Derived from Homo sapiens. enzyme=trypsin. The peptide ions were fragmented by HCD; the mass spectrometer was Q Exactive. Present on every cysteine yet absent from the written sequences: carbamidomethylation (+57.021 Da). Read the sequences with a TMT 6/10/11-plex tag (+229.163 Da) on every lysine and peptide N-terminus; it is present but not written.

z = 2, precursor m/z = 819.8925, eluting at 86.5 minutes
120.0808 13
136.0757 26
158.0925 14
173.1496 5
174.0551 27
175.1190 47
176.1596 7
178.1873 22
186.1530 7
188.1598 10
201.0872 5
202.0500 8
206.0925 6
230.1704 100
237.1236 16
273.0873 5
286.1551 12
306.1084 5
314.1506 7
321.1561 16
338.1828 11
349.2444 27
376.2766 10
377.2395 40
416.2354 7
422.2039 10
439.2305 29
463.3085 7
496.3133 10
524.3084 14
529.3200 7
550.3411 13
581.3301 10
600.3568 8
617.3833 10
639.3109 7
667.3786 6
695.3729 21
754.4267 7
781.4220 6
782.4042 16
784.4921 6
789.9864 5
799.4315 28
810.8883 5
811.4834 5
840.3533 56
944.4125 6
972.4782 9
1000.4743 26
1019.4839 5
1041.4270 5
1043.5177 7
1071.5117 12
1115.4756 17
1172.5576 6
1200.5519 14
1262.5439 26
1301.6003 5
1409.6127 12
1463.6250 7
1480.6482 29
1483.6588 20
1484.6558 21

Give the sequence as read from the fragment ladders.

The precursor ion at m/z 819.8925 carries charge 2+, so its neutral mass is 1637.770 Da.

Reading from the C-terminal end, the y series starts at water plus a proton (19.018):
y1 175.1190: +156.1012 = R
y2 338.1828: +163.0638 = Y
y3 439.2305: +101.0477 = T
y5 639.3109: +200.0804 = a gap that could be A + E
y ion 944.4125: +305.1016 = unidentified residues
y ion 1115.4756: +171.0631 = a gap that could be G + N
y ion 1262.5439: +147.0683 = F
Last y ion to whole peptide (MH+): 376.23 = F with the terminal +229.16

b series read N-terminus first; origin at a proton (1.007):
b1 377.2395: +376.2322 = F with the terminal +229.16
b2 524.3084: +147.0689 = F
b3 581.3301: +57.0217 = G
b4 695.3729: +114.0428 = N
b5 782.4042: +87.0313 = S
b ion 1000.4743: +218.0701 = a gap that could be A + M(+15.99), or M + S
b ion 1071.5117: +71.0374 = A
b ion 1200.5519: +129.0402 = E
b ion 1301.6003: +101.0484 = T
The gap from the last b ion to the whole peptide (MH+, less water) is 319.17, which corresponds to a gap that could be R + Y

Result: FFGNS<218.0701>AETYR, incomplete where a mass is shown.

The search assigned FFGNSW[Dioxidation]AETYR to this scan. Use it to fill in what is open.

W[Dioxidation] accounts for the 218.0701 gap (calc. 218.069).
Peptide mass: 1637.768 Da (calculated).

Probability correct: 90%
Fragment matches:
* 230.17 = intact tag
* 840.35 = y6-NH3
* 175.12 = y1
* 377.24 = b1
* 439.23 = y3
* 349.24 = a1
* 136.08 = Imm-Y
* 1000.47 = b6
* 1262.54 = y10
* 695.37 = b4
* 1115.48 = y9
* 782.40 = b5
* 321.16 = y2-NH3
* 524.31 = b2
* 158.09 = y1-NH3
* 1200.55 = b8
* 120.08 = Imm-F
* 1071.51 = b7
* 338.18 = y2
* 496.31 = a2
* 581.33 = b3
* 422.20 = y3-NH3
* 972.48 = a6
* 639.31 = y5
* 1043.52 = a7
* 944.41 = y7
* 1172.56 = a8
* 667.38 = a4
* 810.89 = precursor-H2O^2+
* 201.09 = AE internal
* 1301.60 = b9
* 1041.43 = y8-NH3
* 306.11 = SW[Dioxidation] internal